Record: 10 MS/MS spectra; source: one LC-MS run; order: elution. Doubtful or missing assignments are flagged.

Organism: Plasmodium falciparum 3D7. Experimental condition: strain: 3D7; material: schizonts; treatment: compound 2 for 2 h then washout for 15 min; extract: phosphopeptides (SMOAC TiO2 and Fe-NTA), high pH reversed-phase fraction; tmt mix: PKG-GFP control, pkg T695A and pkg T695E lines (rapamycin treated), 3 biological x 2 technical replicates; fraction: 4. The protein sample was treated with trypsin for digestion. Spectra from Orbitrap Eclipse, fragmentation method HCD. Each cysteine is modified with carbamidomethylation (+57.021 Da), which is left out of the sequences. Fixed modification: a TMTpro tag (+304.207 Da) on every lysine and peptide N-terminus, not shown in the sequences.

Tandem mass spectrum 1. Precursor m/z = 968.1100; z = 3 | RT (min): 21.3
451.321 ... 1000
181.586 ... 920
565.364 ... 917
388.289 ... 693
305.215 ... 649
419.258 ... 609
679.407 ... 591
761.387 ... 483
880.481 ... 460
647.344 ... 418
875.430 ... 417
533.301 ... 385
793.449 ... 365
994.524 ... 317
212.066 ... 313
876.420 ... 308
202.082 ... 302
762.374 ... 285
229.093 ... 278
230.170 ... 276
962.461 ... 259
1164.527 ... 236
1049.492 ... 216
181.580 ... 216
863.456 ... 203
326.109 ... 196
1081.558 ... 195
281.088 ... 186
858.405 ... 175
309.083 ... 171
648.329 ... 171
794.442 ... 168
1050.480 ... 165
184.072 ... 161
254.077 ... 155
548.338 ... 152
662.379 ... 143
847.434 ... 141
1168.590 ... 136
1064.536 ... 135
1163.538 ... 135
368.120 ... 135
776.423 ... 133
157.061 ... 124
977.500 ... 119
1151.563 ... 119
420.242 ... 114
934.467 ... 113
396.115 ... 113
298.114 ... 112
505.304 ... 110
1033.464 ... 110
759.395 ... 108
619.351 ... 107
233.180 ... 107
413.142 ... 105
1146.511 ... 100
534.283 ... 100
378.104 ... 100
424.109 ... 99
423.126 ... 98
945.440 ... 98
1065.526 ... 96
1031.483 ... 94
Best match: NNNNNSSNNNN(deam)NNSSNSNNNK
How sure: 20%
Not ruled out: NNNNNSSNNN(deam)NNNSSNSNNNK, probability 20%; NNNNNSSN(deam)NNNNNSSNSNNNK, probability 15%; NNNNNSSNNNNN(deam)NSSNSNNNK, probability 15%
Positional isomers that this scan does not fully resolve.
Peaks accounted for (best match): 451.321 y1 | 565.364 y2 | 679.407 y3 | 793.449 y4 | 880.481 y5 | 994.524 y6 | 1081.558 y7 | 1168.590 y8 | 419.258 b1 | 533.301 b2 | 647.344 b3 | 761.387 b4 | 875.430 b5 | 962.461 b6 | 1049.492 b7 | 1163.538 b8 | 548.338 y2-NH3 | 662.379 y3-NH3 | 776.423 y4-NH3 | 863.456 y5-NH3 | 977.500 y6-NH3 | 1064.536 y7-NH3 | 1151.563 y8-NH3 | 858.405 b5-NH3 | 945.440 b6-NH3 | 1031.483 b7-H2O | 1146.511 b8-NH3 | 505.304 a2 | 619.351 a3 | 847.434 a5 | 934.467 a6 | 184.072 int(NS-H2O) | 202.082 int(NS) | 229.093 int(NN) | 305.215 whole tag

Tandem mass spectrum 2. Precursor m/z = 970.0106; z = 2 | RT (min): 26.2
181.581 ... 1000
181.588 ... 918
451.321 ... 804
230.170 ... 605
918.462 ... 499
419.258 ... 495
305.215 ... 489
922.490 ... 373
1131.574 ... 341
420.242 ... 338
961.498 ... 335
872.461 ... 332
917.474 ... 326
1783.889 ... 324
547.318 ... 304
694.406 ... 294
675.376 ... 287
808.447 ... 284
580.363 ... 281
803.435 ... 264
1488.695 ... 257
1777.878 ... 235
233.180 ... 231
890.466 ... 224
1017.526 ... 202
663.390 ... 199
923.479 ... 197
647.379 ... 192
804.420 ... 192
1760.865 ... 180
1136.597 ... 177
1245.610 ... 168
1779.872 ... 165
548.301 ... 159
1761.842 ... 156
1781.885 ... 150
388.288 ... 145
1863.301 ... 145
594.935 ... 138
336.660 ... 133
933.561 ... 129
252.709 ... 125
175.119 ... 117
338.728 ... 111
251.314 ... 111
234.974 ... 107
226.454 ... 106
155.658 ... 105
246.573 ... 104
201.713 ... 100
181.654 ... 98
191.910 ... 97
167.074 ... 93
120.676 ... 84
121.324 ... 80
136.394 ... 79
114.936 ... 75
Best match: NQQQN(deam)VNNNEK
How sure: 90%
Not ruled out: NQQQNVN(deam)NNEK, probability 5%
Positional isomers that this scan does not fully resolve.
PTMs: deamidation on N5
Precursor mass error: +0.7 ppm
Intensity explained: 44%
Peaks accounted for (best match): 451.321 y1 | 580.363 y2 | 694.406 y3 | 808.447 y4 | 922.490 y5 | 1136.597 y7 | 419.258 b1 | 547.318 b2 | 675.376 b3 | 803.435 b4 | 918.462 b5 | 1017.526 b6 | 1131.574 b7 | 1245.610 b8 | 1488.695 b10 | 647.379 a3 | 890.466 a5 | 961.498 p-NH3++ | 305.215 whole tag

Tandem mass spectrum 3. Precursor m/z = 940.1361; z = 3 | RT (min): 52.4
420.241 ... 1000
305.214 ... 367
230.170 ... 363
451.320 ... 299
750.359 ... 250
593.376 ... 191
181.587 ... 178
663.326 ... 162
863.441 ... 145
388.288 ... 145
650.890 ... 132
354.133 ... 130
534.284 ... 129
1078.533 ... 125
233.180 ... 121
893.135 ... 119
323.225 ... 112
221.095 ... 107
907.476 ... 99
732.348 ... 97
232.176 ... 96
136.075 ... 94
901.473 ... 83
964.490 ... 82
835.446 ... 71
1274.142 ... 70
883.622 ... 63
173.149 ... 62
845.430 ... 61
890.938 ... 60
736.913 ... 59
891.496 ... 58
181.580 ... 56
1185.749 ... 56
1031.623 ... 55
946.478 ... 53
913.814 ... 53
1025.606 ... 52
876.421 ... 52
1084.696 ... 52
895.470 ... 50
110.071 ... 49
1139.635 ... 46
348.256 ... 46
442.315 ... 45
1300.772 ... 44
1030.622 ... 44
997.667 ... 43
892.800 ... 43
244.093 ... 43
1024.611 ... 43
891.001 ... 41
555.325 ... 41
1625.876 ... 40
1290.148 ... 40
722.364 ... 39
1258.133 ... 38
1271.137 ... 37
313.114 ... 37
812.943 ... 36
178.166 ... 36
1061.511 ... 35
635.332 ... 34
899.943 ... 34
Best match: N(deam)NES(ph)LTNTSGDDTSNKK
How sure: 85%
Not ruled out: -
PTMs: deamidation on N1 and phosphorylation on S4
Precursor mass error: +0.5 ppm
Intensity explained: 48%
Peaks accounted for: 451.320 y1 | 883.622 y2 | 442.315 y2++ | 997.667 y3 | 1084.696 y4 | 1185.749 y5 | 593.376 y5++ | 1300.772 y6 | 650.890 y6++ | 736.913 y8++ | 1078.533 y14++ | 420.241 b1 | 534.284 b2 | 663.326 b3 | 732.348 b4-H3PO4 | 845.430 b5-H3PO4 | 946.478 b6-H3PO4 | 635.332 a3 | 907.476 p-H3PO4+++ | 244.093 int(NE) | 305.214 whole tag

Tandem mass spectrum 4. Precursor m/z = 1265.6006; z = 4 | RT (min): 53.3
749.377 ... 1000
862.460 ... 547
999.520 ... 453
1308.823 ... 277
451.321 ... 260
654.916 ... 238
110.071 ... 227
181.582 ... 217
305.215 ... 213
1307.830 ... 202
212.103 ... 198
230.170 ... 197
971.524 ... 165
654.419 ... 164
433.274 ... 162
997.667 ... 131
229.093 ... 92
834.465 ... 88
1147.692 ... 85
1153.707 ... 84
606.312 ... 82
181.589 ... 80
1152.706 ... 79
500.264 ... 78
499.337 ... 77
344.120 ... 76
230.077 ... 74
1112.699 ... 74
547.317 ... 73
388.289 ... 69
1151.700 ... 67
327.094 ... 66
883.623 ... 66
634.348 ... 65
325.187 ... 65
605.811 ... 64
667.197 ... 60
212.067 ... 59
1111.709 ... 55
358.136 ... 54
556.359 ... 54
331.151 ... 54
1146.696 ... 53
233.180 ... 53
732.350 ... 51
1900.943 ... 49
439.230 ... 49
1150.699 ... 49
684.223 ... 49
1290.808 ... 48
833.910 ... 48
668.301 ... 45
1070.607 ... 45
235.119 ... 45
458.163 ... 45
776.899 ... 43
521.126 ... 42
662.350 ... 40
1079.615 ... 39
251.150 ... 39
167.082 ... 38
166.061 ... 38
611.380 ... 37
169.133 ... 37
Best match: QNSDIHPNINNDNN(deam)DNNENNDNNENNDNNIPVNNKK
How sure: 5%
Not ruled out: QNSDIHPNINNDNNDN(deam)NENNDNNENNDNNIPVNNKK, probability 5%; QNSDIHPNINNDNNDNNEN(deam)NDNNENNDNNIPVNNKK, probability 5%; QNSDIHPNINNDNNDNNENN(deam)DNNENNDNNIPVNNKK, probability 5%
Positional isomers that this scan does not fully resolve.
Peaks accounted for (best match): 451.321 y1 | 883.623 y2 | 997.667 y3 | 499.337 y3++ | 1111.709 y4 | 556.359 y4++ | 1307.830 y6 | 654.419 y6++ | 433.274 b1 | 547.317 b2 | 634.348 b3 | 749.377 b4 | 862.460 b5 | 999.520 b6 | 500.264 b6++ | 605.811 b8++ | 662.350 b9++ | 833.910 b12++ | 1290.808 y6-NH3 | 732.350 b4-NH3 | 834.465 a5 | 971.524 a6 | 212.103 int(PN) | 229.093 int(NN) | 230.077 int(ND) | 235.119 int(HP) | 251.150 int(IH) | 325.187 int(PNI) | 344.120 int(NND) | 358.136 int(NNE) | 439.230 int(PNIN) | 458.163 int(NNDN) | 668.301 int(PNINND) | 110.071 H immonium | 305.215 whole tag | 606.312 b8++ 13C | 654.916 y6++ 13C | 1308.823 y6 13C

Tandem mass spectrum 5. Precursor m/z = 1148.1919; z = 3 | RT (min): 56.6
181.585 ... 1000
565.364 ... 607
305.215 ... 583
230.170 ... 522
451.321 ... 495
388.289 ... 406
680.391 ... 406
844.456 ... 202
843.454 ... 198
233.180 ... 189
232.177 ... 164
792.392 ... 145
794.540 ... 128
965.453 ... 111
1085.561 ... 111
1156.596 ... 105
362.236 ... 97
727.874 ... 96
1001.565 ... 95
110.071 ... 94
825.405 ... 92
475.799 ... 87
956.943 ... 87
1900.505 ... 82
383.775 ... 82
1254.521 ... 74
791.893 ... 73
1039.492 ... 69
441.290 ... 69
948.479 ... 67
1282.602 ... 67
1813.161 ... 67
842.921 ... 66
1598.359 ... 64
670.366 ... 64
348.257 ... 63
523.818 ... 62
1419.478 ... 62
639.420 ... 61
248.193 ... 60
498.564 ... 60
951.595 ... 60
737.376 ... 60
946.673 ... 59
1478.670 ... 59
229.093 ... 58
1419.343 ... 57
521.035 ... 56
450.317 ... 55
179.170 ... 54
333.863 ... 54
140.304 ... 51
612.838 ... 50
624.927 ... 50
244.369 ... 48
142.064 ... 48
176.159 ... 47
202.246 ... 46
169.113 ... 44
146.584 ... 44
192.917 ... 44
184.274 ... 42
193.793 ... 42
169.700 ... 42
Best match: GKSS(ph)NCNDETMDEQANQYDNK selected as M+2
How sure: 85%
Not ruled out: GKS(ph)SNCNDETMDEQANQYDNK selected as M+2, probability 5%
Positional isomers that this scan does not fully resolve.
PTMs: phosphorylation on S4
Intensity explained: 41%
Peaks accounted for (best match): 451.321 y1 | 565.364 y2 | 680.391 y3 | 843.454 y4 | 1085.561 y6 | 1156.596 y7 | 362.236 b1 | 794.540 b2 | 441.290 b3++ | 475.799 b4-H3PO4++ | 612.838 b6-H3PO4++ | 791.893 b9-H3PO4++ | 965.453 b12-H3PO4++ | 305.215 whole tag | 792.392 b9-H3PO4++ 13C | 844.456 y4 13C

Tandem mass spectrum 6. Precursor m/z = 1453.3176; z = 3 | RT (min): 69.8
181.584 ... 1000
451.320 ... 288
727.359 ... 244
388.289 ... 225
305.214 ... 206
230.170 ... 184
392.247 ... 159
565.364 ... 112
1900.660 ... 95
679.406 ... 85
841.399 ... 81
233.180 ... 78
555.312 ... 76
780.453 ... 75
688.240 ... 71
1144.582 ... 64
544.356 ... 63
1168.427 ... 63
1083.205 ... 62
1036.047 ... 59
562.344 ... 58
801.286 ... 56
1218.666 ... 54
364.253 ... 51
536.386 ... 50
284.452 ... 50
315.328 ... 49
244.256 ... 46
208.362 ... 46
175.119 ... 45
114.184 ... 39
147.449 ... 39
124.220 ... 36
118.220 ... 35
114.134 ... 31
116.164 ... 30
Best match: SYGDNYQNCNVS(ph)EKNENINS(ph)NYNSTNNK selected as M+1
How sure: 30%
Not ruled out: SYGDNY(ph)QNCNVSEKNENINS(ph)NYNSTNNK selected as M+1, probability 15%; SYGDNY(ph)QNCNVS(ph)EKNENINSNYNSTNNK selected as M+1, probability 10%; SYGDNYQNCNVSEKNENINS(ph)NYNS(ph)TNNK selected as M+1, probability 5%
Positional isomers that this scan does not fully resolve.
Peaks accounted for (best match): 451.320 y1 | 565.364 y2 | 679.406 y3 | 780.453 y4 | 1144.582 y7 | 392.247 b1 | 555.312 b2 | 727.359 b4 | 841.399 b5 | 364.253 a1 | 305.214 whole tag

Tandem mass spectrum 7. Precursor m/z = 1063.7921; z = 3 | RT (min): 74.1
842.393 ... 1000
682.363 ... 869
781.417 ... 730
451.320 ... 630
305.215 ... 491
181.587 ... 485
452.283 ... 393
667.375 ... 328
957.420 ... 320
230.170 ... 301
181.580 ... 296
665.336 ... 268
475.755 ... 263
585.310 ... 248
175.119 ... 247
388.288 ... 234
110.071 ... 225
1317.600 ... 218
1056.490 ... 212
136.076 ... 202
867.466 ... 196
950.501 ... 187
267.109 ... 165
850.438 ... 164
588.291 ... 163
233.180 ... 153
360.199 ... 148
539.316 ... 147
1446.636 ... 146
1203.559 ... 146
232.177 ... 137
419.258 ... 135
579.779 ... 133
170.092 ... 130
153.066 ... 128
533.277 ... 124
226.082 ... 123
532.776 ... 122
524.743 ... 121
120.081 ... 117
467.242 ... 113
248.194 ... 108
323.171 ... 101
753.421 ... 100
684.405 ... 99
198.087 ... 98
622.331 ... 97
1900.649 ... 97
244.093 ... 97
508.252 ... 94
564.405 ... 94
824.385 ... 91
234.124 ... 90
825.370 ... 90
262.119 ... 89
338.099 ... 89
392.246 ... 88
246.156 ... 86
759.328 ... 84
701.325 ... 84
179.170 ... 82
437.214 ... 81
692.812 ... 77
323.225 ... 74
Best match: FSQNS(ph)M(ox)NQENYENFVDCPPQNAR
How sure: 85%
Not ruled out: FSQNSM(ox)NQENY(ph)ENFVDCPPQNAR, probability 5%
Positional isomers that this scan does not fully resolve.
PTMs: phosphorylation on S5 and oxidation on M6
Precursor mass error: +8.0 ppm
Intensity explained: 56%
Peaks accounted for (best match): 175.119 y1 | 246.156 y2 | 360.199 y3 | 585.310 y5 | 682.363 y6 | 842.393 y7 | 957.420 y8 | 1056.490 y9 | 1203.559 y10 | 1317.600 y11 | 1446.636 y12 | 452.283 b1 | 539.316 b2 | 667.375 b3 | 781.417 b4 | 665.336 y6-NH3 | 825.370 y7-NH3 | 850.438 b5-H3PO4 | 753.421 a4 | 226.082 int(EN-H2O) | 234.124 int(NF-CO) | 244.093 int(EN) | 262.119 int(NF) | 323.171 int(PPQ) | 437.214 int(PPQN) | 508.252 int(PPQNA) | 120.081 F immonium | 136.076 Y immonium | 305.215 whole tag

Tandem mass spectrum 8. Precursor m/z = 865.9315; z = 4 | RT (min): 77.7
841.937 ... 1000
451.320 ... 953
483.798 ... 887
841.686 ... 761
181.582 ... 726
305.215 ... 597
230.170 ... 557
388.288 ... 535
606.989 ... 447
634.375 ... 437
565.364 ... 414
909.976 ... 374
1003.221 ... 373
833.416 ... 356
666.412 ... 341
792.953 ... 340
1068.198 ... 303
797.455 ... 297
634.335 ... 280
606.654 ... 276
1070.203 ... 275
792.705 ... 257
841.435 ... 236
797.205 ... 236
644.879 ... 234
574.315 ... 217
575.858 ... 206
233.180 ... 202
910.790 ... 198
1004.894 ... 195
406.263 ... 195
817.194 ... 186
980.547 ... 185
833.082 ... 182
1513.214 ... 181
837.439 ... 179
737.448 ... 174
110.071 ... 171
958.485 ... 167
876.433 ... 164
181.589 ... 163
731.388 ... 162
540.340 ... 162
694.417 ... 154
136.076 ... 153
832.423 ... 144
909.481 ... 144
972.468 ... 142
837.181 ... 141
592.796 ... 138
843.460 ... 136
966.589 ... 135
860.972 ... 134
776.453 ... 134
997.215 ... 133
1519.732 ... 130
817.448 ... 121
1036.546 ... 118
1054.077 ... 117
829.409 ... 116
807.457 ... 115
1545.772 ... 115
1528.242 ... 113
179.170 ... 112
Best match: TIDSNFERIPSRNNVSTY(ph)DEATNK selected as M+1
How sure: 45%
Not ruled out: TIDSNFERIPSRNNVS(ph)TYDEATNK selected as M+1, probability 25%; TIDSNFERIPSRNNVST(ph)YDEATNK selected as M+1, probability 10%
Positional isomers that this scan does not fully resolve.
Peaks accounted for (best match): 451.320 y1 | 565.364 y2 | 666.412 y3 | 737.448 y4 | 406.263 b1 | 634.375 b3 | 634.335 b8++ | 860.972 b12++ | 574.315 b12+++ | 909.481 b13-NH3++ | 136.076 Y immonium | 305.215 whole tag | 909.976 b13-NH3++ 13C

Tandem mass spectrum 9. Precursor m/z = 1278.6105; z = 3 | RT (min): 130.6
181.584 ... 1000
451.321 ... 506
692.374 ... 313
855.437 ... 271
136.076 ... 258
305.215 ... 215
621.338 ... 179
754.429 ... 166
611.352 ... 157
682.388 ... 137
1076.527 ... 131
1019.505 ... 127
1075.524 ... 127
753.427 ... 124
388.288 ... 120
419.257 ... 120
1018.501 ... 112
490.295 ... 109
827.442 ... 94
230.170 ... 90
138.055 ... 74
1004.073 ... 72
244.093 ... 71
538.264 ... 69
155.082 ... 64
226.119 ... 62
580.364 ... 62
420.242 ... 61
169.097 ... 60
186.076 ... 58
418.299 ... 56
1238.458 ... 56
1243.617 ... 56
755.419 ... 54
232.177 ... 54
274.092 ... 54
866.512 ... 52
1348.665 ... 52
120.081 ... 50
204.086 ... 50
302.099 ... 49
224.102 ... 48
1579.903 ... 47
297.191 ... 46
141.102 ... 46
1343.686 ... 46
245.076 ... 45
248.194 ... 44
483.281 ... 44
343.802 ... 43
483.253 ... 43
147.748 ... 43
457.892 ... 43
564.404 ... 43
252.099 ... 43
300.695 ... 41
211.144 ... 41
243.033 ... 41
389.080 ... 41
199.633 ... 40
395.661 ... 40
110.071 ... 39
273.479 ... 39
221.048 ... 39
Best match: NAMAYYGPAVVT(ph)AN(deam)GELDIEASTENIAACK selected as M+1
How sure: 60%
Not ruled out: NAMAYYGPAVVT(ph)ANGELDIEASTEN(deam)IAACK selected as M+1, probability 10%; NAMAYYGPAVVTANGELDIEAS(ph)TENIAACK selected as M+2, probability 10%
Peaks accounted for (best match): 451.321 y1 | 611.352 y2 | 682.388 y3 | 753.427 y4 | 866.512 y5 | 419.257 b1 | 490.295 b2 | 621.338 b3 | 692.374 b4 | 855.437 b5 | 1018.501 b6 | 1075.524 b7 | 1243.617 b9 | 827.442 a5 | 226.119 int(GPA) | 244.093 int(AN(deam)G) | 302.099 int(N(deam)GE) | 136.076 Y immonium | 305.215 whole tag | 754.429 y4 13C | 1019.505 b6 13C | 1076.527 b7 13C

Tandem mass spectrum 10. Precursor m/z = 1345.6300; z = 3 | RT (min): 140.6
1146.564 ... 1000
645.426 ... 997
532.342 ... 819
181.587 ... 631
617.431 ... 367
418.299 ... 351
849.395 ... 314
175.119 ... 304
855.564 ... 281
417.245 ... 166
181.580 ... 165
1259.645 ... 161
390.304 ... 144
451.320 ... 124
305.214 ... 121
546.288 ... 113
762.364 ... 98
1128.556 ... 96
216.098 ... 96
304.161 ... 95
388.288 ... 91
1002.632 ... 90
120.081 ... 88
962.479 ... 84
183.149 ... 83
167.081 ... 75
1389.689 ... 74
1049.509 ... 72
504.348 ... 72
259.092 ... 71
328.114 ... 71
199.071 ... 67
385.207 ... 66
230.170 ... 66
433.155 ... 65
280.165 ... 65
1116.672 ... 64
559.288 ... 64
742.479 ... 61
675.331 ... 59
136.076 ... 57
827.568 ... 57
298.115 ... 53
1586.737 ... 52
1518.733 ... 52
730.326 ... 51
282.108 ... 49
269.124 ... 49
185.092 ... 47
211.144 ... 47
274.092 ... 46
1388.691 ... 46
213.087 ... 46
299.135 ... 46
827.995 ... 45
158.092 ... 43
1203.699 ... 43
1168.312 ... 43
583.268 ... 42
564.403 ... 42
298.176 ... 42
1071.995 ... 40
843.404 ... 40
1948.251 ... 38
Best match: INIPIFNSQTNTEEDTNNS(ph)EELPSLSSEEIER selected as M+1
How sure: 40%
Not ruled out: INIPIFNSQT(ph)NTEEDTNNSEELPSLSSEEIER selected as M+1, probability 20%; INIPIFNSQTNT(ph)EEDTNNSEELPSLSSEEIER selected as M+1, probability 15%; INIPIFNSQTNTEEDT(ph)NNSEELPSLSSEEIER selected as M+1, probability 10%
Positional isomers that this scan does not fully resolve.
Peaks accounted for (best match): 175.119 y1 | 304.161 y2 | 417.245 y3 | 546.288 y4 | 675.331 y5 | 762.364 y6 | 849.395 y7 | 962.479 y8 | 1049.509 y9 | 1146.564 y10 | 1259.645 y11 | 1388.691 y12 | 418.299 b1 | 532.342 b2 | 645.426 b3 | 742.479 b4 | 855.564 b5 | 1002.632 b6 | 1116.672 b7 | 1203.699 b8 | 158.092 y1-NH3 | 1128.556 y10-H2O | 390.304 a1 | 504.348 a2 | 617.431 a3 | 827.568 a5 | 167.081 int(PS-H2O) | 183.149 int(IP-CO) | 185.092 int(PS) | 211.144 int(IP) | 216.098 int(SQ) | 259.092 int(EE) | 280.165 int(LPS-H2O) | 298.176 int(LPS) | 385.207 int(PSLS) | 433.155 int(SSEE) | 559.288 int(PIFNS) | 120.081 F immonium | 305.214 whole tag | 1389.689 y12 13C